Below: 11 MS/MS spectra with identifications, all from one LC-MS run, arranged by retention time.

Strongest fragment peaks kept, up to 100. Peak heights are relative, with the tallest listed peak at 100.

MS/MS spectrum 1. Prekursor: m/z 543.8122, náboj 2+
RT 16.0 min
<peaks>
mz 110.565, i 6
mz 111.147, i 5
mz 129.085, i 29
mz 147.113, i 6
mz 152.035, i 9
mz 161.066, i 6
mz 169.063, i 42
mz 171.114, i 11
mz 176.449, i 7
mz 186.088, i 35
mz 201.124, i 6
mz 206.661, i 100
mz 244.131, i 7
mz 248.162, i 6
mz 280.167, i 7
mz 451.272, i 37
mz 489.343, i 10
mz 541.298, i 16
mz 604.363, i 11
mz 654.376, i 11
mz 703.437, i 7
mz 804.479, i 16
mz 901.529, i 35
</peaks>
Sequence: GQPTVDKITK
Estimated confidence: almost certain
Close rivals: none found
Modified residues: none | Chemical formula: C47H83N13O16 | Precursor error: +1.6 ppm | Intensity explained: 55% | Bonds covered: 7 of 9 | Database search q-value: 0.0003 | Observed mass: 1085.610 Da | Stretches of unproven order: G1-Q2, K7-I8
Fragment ions: {"b2-NH3": 169.06, "y8^2": 451.27, "y8": 901.53, "b2": 186.09, "y7": 804.48, "PTVDK internal": 541.30, "y5": 604.36, "y4": 489.34, "DK internal": 244.13, "y6": 703.44, "y1": 147.11, "y2": 248.16, "TV internal": 201.12}

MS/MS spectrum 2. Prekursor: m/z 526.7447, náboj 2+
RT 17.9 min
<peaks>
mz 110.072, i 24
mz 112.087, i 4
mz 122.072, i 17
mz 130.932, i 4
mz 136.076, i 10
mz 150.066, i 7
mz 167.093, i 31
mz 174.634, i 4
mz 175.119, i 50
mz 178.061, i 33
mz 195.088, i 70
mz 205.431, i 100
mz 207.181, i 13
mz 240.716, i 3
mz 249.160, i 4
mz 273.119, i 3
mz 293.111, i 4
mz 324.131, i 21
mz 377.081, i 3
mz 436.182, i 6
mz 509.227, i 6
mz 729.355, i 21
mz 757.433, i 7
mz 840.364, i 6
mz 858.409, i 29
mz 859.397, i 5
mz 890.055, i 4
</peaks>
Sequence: GHEYIYDR
Estimated confidence: highly likely
Close rivals: none found
Modified residues: none | Chemical formula: C47H65N13O15 | Precursor error: +2.4 ppm | Intensity explained: 56% | Bonds covered: 3 of 7 | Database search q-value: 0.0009 | Observed mass: 1051.475 Da | Stretches of unproven order: G1-H2, Y4-D7
Fragment ions: {"b2": 195.09, "y1": 175.12, "a2": 167.09, "y6": 858.41, "imm. H": 110.07, "y5": 729.36, "b3": 324.13, "imm. Y": 136.08, "y3-NH3": 436.18, "EY internal": 293.11, "imm. R-NH3": 112.09, "y2-NH3": 273.12}

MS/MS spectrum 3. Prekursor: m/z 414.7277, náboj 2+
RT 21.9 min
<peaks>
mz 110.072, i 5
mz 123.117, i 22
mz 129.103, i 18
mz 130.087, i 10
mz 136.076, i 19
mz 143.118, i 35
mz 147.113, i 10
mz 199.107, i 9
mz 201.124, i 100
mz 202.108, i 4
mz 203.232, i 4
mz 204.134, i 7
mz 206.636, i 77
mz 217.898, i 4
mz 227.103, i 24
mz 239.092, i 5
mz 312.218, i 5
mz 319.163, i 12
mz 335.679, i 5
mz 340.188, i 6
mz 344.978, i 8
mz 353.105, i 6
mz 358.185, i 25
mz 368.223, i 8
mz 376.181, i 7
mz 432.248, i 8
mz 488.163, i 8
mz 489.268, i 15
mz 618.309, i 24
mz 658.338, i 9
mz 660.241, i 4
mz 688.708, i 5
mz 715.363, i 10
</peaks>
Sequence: IPLEDNK
Estimated confidence: highly likely
Close rivals: none found
Modified residues: none | Chemical formula: C36H61N9O13 | Precursor error: +2.4 ppm | Intensity explained: 20% | Bonds covered: 4 of 6 | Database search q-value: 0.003 | Observed mass: 827.441 Da | Stretches of unproven order: L3-E4, D5-N6
Fragment ions: {"y6^2": 358.19, "y5": 618.31, "y1-H2O": 129.10, "y1-NH3": 130.09, "y1": 147.11, "y6": 715.36, "y3": 376.18}

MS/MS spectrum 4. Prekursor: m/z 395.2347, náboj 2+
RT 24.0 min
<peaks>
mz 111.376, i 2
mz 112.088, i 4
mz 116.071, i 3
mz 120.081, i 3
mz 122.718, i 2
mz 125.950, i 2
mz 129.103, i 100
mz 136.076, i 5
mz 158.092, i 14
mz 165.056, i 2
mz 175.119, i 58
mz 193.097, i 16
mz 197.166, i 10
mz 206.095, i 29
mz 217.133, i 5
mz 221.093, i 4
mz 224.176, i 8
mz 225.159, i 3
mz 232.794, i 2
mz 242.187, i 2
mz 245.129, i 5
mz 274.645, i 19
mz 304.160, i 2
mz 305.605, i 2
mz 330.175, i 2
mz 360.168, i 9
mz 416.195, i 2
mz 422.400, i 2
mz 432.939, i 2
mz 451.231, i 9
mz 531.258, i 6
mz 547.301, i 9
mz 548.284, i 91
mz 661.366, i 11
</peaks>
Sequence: KLANSTR
Estimated confidence: highly likely
Close rivals: none found
Modified residues: none | Chemical formula: C32H60N12O11 | Precursor error: +5.6 ppm | Intensity explained: 48% | Bonds covered: 3 of 6 | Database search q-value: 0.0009 | Observed mass: 788.455 Da | Stretches of unproven order: A3-T6
Fragment ions: {"y5": 548.28, "y1": 175.12, "y5^2": 274.65, "y1-NH3": 158.09, "y6": 661.37, "b2-H2O": 224.18, "y5-NH3": 531.26, "imm. R-NH3": 112.09, "b2-NH3": 225.16, "b2": 242.19}

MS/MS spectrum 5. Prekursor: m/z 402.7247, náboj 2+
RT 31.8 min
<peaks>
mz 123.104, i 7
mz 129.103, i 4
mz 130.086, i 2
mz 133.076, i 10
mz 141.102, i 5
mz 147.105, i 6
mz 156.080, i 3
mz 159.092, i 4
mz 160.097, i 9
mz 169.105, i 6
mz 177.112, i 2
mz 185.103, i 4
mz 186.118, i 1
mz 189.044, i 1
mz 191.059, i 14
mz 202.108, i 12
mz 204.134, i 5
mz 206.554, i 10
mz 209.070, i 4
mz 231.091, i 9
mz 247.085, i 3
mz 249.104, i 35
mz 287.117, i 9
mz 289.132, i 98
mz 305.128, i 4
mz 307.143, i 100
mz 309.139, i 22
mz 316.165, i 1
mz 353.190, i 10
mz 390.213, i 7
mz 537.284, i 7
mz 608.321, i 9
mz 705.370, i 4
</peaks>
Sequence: VPAFWGK
Estimated confidence: highly likely
Close rivals: none found
Modified residues: none | Chemical formula: C41H57N9O8 | Precursor error: +2.3 ppm | Intensity explained: 12% | Bonds covered: 5 of 6 | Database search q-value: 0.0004 | Observed mass: 803.435 Da | Stretches of unproven order: G6-K7
Fragment ions: {"y6^2": 353.19, "y5": 608.32, "y3": 390.21, "y4": 537.28, "y2": 204.13, "imm. W": 159.09, "y6": 705.37, "y1-H2O": 129.10, "y1-NH3": 130.09}

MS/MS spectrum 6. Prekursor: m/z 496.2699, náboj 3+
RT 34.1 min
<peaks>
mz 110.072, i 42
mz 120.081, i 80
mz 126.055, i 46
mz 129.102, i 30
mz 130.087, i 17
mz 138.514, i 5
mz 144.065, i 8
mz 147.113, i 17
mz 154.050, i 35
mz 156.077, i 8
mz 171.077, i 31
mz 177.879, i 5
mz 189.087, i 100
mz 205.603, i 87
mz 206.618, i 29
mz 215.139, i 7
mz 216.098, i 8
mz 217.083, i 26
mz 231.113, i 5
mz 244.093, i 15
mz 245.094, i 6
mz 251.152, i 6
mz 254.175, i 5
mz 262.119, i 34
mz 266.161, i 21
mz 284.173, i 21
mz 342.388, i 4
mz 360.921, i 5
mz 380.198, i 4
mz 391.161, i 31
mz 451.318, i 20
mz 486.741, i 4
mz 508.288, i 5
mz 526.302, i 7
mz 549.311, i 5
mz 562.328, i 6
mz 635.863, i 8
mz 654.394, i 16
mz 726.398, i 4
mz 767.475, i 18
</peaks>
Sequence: SEFNEIIKEIHK
Estimated confidence: almost certain
Close rivals: none found
Modified residues: none | Chemical formula: C67H107N17O21 | Precursor error: +3.4 ppm | Intensity explained: 61% | Bonds covered: 7 of 11 | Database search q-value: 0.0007 | Observed mass: 1485.788 Da | Stretches of unproven order: S1-E2, N4-I6, E9-I10
Fragment ions: {"a2": 189.09, "imm. F": 120.08, "imm. H": 110.07, "FN internal": 262.12, "EFN internal": 391.16, "y1-H2O": 129.10, "b2": 217.08, "y2": 284.17, "y2-H2O": 266.16, "y6": 767.48, "y1-NH3": 130.09, "y1": 147.11, "y5": 654.39, "NE internal": 244.09, "y10^2": 635.86, "NE-CO internal": 216.10, "y4": 526.30, "y9^2": 562.33, "IH internal": 251.15, "y4-H2O": 508.29}

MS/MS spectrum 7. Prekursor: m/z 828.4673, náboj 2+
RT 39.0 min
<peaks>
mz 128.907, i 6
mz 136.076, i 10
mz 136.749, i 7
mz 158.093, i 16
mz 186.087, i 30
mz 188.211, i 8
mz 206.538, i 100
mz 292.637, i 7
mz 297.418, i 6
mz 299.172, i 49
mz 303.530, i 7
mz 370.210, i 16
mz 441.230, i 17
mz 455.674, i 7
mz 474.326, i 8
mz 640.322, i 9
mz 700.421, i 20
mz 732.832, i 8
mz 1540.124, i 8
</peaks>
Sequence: NAIAVEGTSIPETIIK
Estimated confidence: highly likely
Close rivals: none found
Modified residues: none | Chemical formula: C73H126N18O25 | Precursor error: +3.6 ppm | Intensity explained: 46% | Bonds covered: 5 of 15 | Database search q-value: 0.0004 | Observed mass: 1654.920 Da | Stretches of unproven order: N1-A2, V5-I10, P11-E12, T13-K16
Fragment ions: {"b3": 299.17, "b2": 186.09, "y6": 700.42, "IPET internal": 441.23, "b4": 370.21, "a2": 158.09, "y4": 474.33}

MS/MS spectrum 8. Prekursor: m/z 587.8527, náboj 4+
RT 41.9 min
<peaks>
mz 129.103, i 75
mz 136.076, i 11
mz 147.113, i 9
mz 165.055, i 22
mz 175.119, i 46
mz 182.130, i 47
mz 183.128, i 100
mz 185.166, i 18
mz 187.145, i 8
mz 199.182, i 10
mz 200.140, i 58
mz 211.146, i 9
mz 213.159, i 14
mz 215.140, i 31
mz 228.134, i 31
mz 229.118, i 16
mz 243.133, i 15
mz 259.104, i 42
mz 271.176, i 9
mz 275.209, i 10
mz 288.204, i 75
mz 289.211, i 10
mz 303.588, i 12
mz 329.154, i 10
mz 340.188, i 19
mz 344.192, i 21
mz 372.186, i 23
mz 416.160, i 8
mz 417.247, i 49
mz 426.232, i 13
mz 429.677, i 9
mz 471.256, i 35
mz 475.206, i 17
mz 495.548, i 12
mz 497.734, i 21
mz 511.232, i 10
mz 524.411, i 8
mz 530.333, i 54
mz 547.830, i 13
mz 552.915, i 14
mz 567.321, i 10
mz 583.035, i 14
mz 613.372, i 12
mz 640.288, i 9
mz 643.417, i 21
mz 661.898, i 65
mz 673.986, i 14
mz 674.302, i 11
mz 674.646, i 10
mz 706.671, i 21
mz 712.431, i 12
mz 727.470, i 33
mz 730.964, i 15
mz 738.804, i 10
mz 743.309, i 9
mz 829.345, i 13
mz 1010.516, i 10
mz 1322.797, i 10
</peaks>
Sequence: SGNIVIVELTPLEQKPELLKK
Estimated confidence: highly likely
Close rivals: none found
Modified residues: none | Chemical formula: C107H186N26O32 | Precursor error: +3.8 ppm | Intensity explained: 30% | Bonds covered: 9 of 20 | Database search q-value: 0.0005 | Observed mass: 2347.382 Da | Stretches of unproven order: S1-N3, I6-L9, L12-K15, P16-L19
Fragment ions: {"y1-H2O": 129.10, "y11^2": 661.90, "b3": 259.10, "b5": 471.26, "y6": 727.47, "b4": 372.19, "a4": 344.19, "PLE internal": 340.19, "y9-H2O^2": 547.83, "y12^2": 712.43, "y10^2": 613.37, "b6-NH3": 567.32, "y11": 1322.80, "y2": 275.21, "y1": 147.11}

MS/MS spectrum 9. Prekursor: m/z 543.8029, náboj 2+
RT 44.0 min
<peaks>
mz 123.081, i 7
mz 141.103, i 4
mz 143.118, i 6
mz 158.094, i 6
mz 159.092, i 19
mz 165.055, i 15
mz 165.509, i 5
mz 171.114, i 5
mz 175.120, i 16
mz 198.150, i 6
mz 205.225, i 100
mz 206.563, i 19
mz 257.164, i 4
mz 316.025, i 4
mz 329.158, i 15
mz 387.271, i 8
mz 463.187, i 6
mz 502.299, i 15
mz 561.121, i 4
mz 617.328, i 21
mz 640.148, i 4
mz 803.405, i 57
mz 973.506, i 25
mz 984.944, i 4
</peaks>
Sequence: LGIWDDIVR
Estimated confidence: almost certain
Close rivals: none found
Modified residues: none | Chemical formula: C50H79N13O14 | Precursor error: +4.0 ppm | Intensity explained: 49% | Bonds covered: 7 of 8 | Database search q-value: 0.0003 | Observed mass: 1085.591 Da | Stretches of unproven order: I7-V8
Fragment ions: {"y6": 803.41, "y8": 973.51, "y5": 617.33, "imm. W": 159.09, "y1": 175.12, "y4": 502.30, "y3": 387.27, "a2": 143.12, "y1-NH3": 158.09, "b2": 171.11, "y2-NH3": 257.16}

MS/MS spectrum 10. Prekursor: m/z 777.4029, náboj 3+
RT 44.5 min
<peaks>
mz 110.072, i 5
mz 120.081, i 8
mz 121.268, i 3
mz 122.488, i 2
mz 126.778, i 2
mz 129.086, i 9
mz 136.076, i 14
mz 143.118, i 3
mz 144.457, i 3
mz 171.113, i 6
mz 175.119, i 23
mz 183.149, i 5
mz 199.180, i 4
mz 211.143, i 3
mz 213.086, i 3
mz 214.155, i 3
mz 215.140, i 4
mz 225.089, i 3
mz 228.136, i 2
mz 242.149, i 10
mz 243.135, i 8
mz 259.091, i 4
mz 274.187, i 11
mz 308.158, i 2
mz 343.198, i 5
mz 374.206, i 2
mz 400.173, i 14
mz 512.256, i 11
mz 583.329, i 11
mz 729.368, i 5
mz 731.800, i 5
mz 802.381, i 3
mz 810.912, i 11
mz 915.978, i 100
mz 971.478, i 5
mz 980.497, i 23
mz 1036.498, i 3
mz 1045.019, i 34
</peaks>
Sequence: AGIEEPLYYEARLALEHAER
Estimated confidence: highly likely
Close rivals: none found
Modified residues: none | Chemical formula: C104H160N28O33 | Precursor error: +7.1 ppm | Intensity explained: 76% | Bonds covered: 8 of 19 | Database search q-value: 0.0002 | Observed mass: 2329.187 Da | Stretches of unproven order: A1-I3, P6-L7, A11-E16, H17-E19
Fragment ions: {"y15^2": 915.98, "y17^2": 1045.02, "y1": 175.12, "y16^2": 980.50, "imm. Y": 136.08, "y13^2": 810.91, "y4": 512.26, "y10^2": 583.33, "b3": 242.15, "IE internal": 243.14, "GI internal": 171.11, "imm. H": 110.07, "PL-CO internal": 183.15, "EE internal": 259.09, "IE-CO internal": 215.14, "GI-CO internal": 143.12, "b9": 1036.50, "a3": 214.16, "PL internal": 211.14, "PLY internal": 374.21}

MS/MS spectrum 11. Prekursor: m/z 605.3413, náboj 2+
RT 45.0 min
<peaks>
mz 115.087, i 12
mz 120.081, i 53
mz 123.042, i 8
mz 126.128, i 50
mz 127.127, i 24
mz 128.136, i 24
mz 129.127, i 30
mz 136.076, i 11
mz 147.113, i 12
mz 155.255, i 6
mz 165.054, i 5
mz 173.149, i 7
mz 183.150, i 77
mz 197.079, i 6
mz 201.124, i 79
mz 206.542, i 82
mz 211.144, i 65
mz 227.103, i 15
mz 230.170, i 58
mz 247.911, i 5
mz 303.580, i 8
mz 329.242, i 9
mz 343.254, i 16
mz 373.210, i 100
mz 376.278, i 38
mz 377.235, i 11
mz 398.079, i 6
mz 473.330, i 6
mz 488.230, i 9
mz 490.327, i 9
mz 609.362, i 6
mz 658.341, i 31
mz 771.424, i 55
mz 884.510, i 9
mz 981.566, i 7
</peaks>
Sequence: DLPLLGLDPEK
Estimated confidence: almost certain
Close rivals: none found
Modified residues: none | Chemical formula: C55H92N12O18 | Precursor error: +2.3 ppm | Intensity explained: 33% | Bonds covered: 8 of 10 | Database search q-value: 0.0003 | Observed mass: 1208.668 Da | Stretches of unproven order: D1-L2, P9-E10
Fragment ions: {"y3": 373.21, "a2": 201.12, "y7": 771.42, "y6": 658.34, "y1": 147.11, "y4": 488.23, "y8": 884.51, "y9": 981.57, "b6": 609.36}

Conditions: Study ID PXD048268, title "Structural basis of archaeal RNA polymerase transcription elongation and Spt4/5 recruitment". Organism(s): Pyrococcus furiosus. The sample: material: His-tag affinity eluate from cell lysate; genotype: His-tagged rpoD (RNA polymerase subunit D); treatment: pulldown bait: His-tagged RNA polymerase; time: 12 hours growth; medium: half-strength SME with yeast extract, peptone, pyruvate; setting: 95 °C, anaerobic. Digestion protease: trypsin. The spectra were recorded on Q Exactive HF.